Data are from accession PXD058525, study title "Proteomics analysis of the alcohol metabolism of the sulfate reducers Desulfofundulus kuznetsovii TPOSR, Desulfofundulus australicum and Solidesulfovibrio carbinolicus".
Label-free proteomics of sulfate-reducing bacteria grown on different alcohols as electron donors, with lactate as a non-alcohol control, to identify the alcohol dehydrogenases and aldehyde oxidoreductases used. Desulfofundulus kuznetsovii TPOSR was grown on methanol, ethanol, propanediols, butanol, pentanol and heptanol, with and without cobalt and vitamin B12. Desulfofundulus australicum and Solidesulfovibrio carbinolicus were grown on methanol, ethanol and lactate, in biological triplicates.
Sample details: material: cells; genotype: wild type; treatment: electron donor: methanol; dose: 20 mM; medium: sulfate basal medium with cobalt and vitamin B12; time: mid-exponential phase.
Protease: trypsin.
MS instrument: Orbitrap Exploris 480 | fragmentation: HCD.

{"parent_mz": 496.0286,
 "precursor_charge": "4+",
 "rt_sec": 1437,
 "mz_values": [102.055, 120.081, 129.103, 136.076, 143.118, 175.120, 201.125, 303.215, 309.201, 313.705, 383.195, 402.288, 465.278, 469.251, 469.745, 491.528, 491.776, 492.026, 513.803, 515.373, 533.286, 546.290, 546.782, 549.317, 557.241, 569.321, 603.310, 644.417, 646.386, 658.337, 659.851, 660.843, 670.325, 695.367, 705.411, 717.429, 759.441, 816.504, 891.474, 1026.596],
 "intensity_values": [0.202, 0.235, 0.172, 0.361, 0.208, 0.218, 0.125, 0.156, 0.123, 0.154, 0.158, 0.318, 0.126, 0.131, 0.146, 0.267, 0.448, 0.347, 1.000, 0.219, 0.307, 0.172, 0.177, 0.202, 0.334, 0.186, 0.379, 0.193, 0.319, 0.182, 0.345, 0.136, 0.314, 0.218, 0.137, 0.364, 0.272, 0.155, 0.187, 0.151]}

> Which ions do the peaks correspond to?
513.803 = y9(2+), 491.776 = parent-17(4+), 603.310 = b11-17(2+), 136.076 = immonium Y, 492.026 = parent-17(4+) 13C, 659.851 = y11(2+), 402.288 = y3, 533.286 = b5-17, 759.441 = y6, 491.528 = parent-18(4+), 515.373 = y4, 175.120 = y1, 102.055 = immonium E, 644.417 = y5, 569.321 = y10-18(2+), 546.782 = b10-17(2+), 546.290 = b10-18(2+), 383.195 = PGLD internal, 303.215 = y2, 313.705 = y5-18(2+), 1026.596 = y9, 469.745 = b8-17(2+), 660.843 = b12-17(2+), 469.251 = b8-18(2+), 465.278 = y8(2+)

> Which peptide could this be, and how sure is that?
QGKVHIYEPGLDELVKR, near certain, 99%

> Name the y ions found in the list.
y1, y2, y3, y4, y5, y6, y8, y9 and y11.

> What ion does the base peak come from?
m/z 513.803, ion y9(2+), the last 9 residues (PGLDELVKR), charge 2+.

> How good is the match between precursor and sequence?
The m/z calculates to 496.0271, so the error is +3.0 ppm.

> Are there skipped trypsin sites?
2 missed: after K3 and K16.